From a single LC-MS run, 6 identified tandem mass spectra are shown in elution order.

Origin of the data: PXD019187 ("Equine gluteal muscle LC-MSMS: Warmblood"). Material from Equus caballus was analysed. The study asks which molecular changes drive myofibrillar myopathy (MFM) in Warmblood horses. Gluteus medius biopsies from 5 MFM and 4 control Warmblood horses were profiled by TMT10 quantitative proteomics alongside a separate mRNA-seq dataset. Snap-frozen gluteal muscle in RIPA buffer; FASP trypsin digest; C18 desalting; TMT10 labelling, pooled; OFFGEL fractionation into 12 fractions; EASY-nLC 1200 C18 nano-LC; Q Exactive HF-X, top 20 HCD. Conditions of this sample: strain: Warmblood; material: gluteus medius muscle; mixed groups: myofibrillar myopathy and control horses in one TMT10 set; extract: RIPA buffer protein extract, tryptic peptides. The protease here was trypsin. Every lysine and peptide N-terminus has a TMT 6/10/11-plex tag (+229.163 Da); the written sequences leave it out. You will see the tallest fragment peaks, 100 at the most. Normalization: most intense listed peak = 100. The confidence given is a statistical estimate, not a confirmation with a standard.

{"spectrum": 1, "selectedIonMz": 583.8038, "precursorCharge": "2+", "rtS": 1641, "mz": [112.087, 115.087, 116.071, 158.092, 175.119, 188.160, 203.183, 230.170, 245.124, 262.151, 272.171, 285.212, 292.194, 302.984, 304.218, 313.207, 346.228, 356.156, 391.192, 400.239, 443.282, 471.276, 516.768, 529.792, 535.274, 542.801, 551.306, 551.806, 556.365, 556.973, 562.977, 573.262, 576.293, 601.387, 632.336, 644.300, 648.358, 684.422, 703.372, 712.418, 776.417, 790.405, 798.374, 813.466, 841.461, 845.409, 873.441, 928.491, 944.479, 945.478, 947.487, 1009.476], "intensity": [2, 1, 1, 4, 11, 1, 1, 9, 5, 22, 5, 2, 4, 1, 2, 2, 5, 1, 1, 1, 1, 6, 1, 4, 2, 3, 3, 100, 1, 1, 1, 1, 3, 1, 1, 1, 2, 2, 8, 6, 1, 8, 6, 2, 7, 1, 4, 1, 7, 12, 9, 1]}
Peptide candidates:
- M[+15.9949]SALQESR 99%
Fragment matches: 112.087 imm R-NH3, 158.092 y1-NH3, 175.119 y1, 230.170 whole tag, 245.124 y2-NH3, 262.151 y2, 391.192 y3, 400.239 b2-CH4SO, 471.276 b3-CH4SO, 535.274 b3, 551.806 parent-CH4SO²⁺, 632.336 y5, 648.358 b4, 703.372 y6, 712.418 b5-CH4SO, 776.417 b5, 790.405 y7, 841.461 b6-CH4SO, 928.491 b7-CH4SO

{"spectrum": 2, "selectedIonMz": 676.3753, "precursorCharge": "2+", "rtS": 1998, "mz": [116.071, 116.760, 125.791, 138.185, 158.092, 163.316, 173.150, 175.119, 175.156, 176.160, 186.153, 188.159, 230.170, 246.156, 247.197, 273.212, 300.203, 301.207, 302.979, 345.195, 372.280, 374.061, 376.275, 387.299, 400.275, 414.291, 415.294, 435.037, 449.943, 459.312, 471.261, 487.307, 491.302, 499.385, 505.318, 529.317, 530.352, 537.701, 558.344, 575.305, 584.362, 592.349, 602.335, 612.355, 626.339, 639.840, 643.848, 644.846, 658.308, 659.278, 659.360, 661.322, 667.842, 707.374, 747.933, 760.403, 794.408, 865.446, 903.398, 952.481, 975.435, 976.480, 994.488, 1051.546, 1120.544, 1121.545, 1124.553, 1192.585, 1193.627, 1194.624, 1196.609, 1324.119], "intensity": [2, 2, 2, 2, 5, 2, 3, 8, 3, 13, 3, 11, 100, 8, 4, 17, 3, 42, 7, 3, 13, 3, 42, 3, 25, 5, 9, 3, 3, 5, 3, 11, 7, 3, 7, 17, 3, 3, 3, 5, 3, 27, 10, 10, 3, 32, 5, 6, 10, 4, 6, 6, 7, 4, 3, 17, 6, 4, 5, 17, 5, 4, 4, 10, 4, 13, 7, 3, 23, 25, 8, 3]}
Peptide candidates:
- AVSASDSEK 99%
Fragment matches: 230.170 whole tag, 273.212 a1, 301.207 b1, 372.280 a2, 376.275 y1, 400.275 b2, 459.312 a3, 487.307 b3, 505.318 y2, 530.352 a4, 558.344 b4, 592.349 y3, 707.374 y4, 760.403 b6, 794.408 y5, 865.446 y6, 952.481 y7, 976.480 b8, 1051.546 y8

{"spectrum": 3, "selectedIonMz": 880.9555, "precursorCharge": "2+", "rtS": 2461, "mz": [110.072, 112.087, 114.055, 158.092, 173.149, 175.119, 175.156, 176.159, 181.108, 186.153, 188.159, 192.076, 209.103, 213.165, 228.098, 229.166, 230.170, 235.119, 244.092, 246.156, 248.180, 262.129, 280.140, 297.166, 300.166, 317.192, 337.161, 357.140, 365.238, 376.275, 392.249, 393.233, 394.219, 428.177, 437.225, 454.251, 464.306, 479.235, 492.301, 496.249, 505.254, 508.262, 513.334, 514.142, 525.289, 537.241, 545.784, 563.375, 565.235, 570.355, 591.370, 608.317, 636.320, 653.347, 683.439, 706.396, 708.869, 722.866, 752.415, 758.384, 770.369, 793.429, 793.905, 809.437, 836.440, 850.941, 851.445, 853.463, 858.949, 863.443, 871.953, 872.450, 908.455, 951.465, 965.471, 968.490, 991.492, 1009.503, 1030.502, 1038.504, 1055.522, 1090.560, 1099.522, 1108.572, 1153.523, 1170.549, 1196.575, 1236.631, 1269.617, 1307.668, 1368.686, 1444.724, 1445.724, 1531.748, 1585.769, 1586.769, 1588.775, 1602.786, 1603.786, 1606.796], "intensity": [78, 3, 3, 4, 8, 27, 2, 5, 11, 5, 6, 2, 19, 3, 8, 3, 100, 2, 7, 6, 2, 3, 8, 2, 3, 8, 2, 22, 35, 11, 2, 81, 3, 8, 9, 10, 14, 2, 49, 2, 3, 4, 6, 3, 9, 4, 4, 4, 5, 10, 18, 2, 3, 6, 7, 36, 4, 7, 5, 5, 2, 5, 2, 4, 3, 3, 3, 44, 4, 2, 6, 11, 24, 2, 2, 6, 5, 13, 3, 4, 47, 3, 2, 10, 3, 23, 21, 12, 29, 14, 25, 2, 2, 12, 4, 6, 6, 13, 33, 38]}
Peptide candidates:
- YVVDSDTVQAHAAR 99%
Fragment matches: 110.072 imm H, 112.087 imm R-NH3, 158.092 y1-NH3, 175.119 y1, 181.108 int AH-CO, 209.103 int AH, 230.170 whole tag, 246.156 y2, 280.140 int AHA, 300.166 y3-NH3, 317.192 y3, 337.161 int QAH, 365.238 a1, 393.233 b1, 437.225 y4-NH3, 454.251 y4, 464.306 a2, 492.301 b2, 508.262 y5-NH3, 525.289 y5, 563.375 a3, 591.370 b3, 636.320 y6-NH3, 653.347 y6, 706.396 b4, 722.866 b11²⁺, 752.415 y7, 758.384 b12²⁺, 793.429 b5, 793.905 b13²⁺, 836.440 y8-NH3, 853.463 y8, 871.953 parent-H2O²⁺, 872.450 parent-NH3²⁺, 908.455 b6, 951.465 y9-NH3, 968.490 y9, 991.492 b7-H2O, 1009.503 b7, 1038.504 y10-NH3, 1055.522 y10, 1090.560 b8-H2O, 1108.572 b8, 1153.523 y11-NH3, 1170.549 y11, 1236.631 b9, 1269.617 y12, 1307.668 b10, 1368.686 y13, 1444.724 b11, 1445.724 b11 isotope

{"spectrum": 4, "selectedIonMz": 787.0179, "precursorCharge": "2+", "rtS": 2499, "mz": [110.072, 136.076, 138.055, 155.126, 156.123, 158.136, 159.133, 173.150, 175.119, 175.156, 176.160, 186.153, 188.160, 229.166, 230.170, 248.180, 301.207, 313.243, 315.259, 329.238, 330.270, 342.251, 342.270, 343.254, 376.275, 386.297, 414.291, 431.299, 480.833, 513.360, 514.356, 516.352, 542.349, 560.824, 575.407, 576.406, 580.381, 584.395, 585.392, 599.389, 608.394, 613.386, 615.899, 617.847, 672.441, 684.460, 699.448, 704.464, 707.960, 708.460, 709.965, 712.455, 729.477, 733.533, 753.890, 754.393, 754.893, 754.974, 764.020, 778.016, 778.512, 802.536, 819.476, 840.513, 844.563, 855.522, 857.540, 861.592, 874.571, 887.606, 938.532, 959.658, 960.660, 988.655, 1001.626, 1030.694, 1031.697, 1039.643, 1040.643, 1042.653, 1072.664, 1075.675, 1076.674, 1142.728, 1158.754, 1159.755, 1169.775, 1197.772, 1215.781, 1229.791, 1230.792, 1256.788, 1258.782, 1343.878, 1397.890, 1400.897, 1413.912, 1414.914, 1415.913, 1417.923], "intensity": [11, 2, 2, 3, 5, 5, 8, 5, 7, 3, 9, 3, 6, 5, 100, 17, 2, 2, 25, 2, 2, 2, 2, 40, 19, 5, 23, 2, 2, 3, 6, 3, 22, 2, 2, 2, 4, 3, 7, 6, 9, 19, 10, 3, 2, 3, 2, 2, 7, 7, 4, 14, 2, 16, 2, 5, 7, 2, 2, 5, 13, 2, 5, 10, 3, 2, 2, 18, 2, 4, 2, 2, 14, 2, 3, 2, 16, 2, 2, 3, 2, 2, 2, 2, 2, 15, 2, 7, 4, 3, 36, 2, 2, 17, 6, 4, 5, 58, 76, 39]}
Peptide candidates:
- IAQAVQKK 99%
Fragment matches: 230.170 whole tag, 315.259 a1, 343.254 b1, 376.275 y1, 386.297 a2, 414.291 b2, 480.833 y4²⁺, 514.356 a3, 516.352 y5²⁺, 542.349 b3, 580.381 y6²⁺, 585.392 a4, 599.389 b7²⁺, 613.386 b4, 615.899 y7²⁺, 684.460 a5, 712.455 b5, 733.533 y2, 778.016 parent-H2O²⁺, 778.512 parent-NH3²⁺, 840.513 b6, 844.563 y3-NH3, 861.592 y3, 960.660 y4, 1031.697 y5, 1142.728 y6-NH3, 1159.755 y6, 1169.775 a7, 1197.772 b7, 1230.792 y7

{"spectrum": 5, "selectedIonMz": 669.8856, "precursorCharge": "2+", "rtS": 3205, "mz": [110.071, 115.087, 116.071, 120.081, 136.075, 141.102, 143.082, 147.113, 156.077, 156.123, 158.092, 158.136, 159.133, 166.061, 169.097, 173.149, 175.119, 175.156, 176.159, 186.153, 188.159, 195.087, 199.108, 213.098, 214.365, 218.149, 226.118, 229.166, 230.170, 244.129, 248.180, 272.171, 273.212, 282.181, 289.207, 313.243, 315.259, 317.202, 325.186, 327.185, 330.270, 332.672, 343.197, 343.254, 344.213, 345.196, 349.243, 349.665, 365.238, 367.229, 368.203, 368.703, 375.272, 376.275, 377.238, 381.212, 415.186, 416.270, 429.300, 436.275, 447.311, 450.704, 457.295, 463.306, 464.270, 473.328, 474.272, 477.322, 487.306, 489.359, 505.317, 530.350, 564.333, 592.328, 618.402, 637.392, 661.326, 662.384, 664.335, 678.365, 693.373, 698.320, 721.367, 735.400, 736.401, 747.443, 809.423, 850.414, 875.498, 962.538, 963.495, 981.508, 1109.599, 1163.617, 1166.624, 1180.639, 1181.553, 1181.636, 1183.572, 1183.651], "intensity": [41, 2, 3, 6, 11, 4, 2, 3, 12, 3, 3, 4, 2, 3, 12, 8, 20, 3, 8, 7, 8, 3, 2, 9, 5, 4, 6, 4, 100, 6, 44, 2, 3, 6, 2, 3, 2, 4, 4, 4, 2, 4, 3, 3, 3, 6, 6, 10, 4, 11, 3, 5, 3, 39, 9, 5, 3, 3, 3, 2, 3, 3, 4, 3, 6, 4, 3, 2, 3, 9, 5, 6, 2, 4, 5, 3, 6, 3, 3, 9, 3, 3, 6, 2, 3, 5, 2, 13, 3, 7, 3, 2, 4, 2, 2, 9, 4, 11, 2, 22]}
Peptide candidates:
- FSQEEIK 99%
Fragment matches: 120.081 imm F, 230.170 whole tag, 349.243 a1, 376.275 y1, 377.238 b1, 436.275 a2, 464.270 b2, 489.359 y2, 564.333 a3, 592.328 b3, 618.402 y3, 693.373 a4, 721.367 b4, 747.443 y4, 850.414 b5, 875.498 y5, 962.538 y6, 963.495 b6

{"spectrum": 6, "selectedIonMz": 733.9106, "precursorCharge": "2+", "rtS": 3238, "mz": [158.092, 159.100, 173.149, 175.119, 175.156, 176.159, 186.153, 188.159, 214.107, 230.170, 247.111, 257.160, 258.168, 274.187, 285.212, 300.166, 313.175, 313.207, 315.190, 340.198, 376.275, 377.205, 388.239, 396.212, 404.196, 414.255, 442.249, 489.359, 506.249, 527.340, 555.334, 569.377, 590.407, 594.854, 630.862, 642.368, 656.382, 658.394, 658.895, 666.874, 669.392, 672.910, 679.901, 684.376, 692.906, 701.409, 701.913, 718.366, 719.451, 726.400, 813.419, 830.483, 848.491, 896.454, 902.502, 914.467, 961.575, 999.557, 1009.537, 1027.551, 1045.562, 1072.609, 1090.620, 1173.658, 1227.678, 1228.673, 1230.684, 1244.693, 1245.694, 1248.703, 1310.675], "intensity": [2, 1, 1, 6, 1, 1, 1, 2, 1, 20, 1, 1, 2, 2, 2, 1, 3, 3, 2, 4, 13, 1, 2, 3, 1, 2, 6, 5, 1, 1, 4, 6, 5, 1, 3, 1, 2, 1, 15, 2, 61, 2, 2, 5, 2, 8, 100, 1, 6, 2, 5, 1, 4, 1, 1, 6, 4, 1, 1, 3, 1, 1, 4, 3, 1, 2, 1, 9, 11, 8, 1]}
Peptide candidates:
- M[+15.9949]ELEETIK 90%
Fragment matches: 230.170 whole tag, 376.275 y1, 377.205 b1, 442.249 b2-CH4SO, 489.359 y2, 506.249 b2, 555.334 b3-CH4SO, 590.407 y3, 684.376 b4-CH4SO, 701.913 parent-CH4SO²⁺, 719.451 y4, 813.419 b5-CH4SO, 830.483 y5-H2O, 848.491 y5, 914.467 b6-CH4SO, 961.575 y6, 1027.551 b7-CH4SO, 1072.609 y7-H2O, 1090.620 y7